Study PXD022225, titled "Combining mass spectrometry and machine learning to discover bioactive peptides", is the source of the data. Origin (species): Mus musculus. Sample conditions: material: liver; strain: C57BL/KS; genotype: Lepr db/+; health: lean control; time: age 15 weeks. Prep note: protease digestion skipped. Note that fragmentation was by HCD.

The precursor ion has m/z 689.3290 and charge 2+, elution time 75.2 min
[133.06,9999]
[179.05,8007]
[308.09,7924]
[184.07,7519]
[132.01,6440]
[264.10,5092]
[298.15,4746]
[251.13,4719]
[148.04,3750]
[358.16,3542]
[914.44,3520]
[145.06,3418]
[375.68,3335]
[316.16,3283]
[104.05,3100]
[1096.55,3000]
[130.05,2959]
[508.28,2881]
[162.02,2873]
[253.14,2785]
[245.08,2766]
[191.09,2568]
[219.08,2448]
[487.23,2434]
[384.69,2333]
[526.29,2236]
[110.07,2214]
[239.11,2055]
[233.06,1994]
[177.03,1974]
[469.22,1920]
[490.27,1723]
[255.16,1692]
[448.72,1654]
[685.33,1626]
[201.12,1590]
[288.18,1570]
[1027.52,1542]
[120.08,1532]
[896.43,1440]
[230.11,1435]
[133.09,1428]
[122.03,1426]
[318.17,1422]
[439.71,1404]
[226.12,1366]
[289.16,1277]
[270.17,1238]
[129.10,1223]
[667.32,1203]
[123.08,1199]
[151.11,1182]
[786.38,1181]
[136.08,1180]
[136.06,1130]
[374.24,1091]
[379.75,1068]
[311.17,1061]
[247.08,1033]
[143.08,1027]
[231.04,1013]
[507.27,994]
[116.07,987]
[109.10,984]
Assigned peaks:
133.06,y1
264.10,y2
239.11,b2
487.23,b4
685.33,b6
786.38,b7
914.44,b8
1027.52,b9
247.08,y2-NH3
469.22,b4-H2O
667.32,b6-H2O
384.69,b7-H2O^2
896.43,b8-H2O
448.72,b8-H2O^2
1096.55,b10-H2O
104.05,imm M
110.07,imm H
120.08,imm F
Rank 1: HTFTPTTQLSMN, secure, 99%
Modified residues: none | Elemental formula: C59H92N16O20S | Precursor error: +2.9 ppm | Matched intensity: 29% | Cleavages seen: 8 of 11 | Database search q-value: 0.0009 | Measured neutral mass: 1376.643 Da